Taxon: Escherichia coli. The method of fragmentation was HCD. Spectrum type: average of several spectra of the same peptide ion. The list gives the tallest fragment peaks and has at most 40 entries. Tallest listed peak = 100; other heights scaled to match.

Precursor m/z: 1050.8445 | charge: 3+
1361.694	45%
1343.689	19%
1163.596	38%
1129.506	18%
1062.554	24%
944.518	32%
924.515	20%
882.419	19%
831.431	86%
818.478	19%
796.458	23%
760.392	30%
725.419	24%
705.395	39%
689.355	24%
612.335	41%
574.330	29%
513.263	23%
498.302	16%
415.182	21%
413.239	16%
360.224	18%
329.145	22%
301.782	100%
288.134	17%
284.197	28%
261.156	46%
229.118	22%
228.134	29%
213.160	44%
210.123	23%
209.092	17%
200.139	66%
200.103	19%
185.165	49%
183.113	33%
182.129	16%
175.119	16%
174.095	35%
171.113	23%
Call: QVVEPGAPALH(ph)AIADHFGANMIAADGTLQR - 0.60 or anything else - 0.40
Labelled peaks:
m/z 175.119: y1
m/z 574.330: y5
m/z 689.355: y6
m/z 760.392: y7
m/z 831.431: y8
m/z 944.518: y9
m/z 228.134: b2
m/z 210.123: b2-H2O
m/z 200.139: a2